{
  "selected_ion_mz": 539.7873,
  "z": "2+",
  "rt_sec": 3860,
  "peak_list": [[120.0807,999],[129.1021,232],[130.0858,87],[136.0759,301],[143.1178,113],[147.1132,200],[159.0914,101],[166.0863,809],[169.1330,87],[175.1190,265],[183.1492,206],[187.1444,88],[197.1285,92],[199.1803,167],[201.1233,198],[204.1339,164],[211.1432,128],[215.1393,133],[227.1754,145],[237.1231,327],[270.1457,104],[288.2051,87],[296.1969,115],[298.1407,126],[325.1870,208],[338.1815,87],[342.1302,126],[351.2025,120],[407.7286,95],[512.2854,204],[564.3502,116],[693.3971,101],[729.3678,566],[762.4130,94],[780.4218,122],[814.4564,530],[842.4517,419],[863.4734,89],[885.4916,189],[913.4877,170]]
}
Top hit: TLRDWGIAF (confidence 0.95)
Modifications: none
Chemical formula: C51H75N13O13
Theoretical neutral mass: 1077.5607 Da
Precursor mass error: -0.6 ppm
Intensity explained: 52%
Cleavages seen: 4 of 8
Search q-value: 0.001
Residues the ladder does not order: T1-L2, R3-G6
Fragment ions: imm. F 120.08, y1 166.09, b6 729.37, a7 814.46, b7 842.45, y2 237.12, a8 885.49, b8 913.49, b2 215.14, imm. W 159.09, b2-H2O 197.13, a2 187.14

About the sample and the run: Proteolysis was carried out with trypsin. The instrument in this experiment was Orbitrap Exploris 480; ions were fragmented by HCD.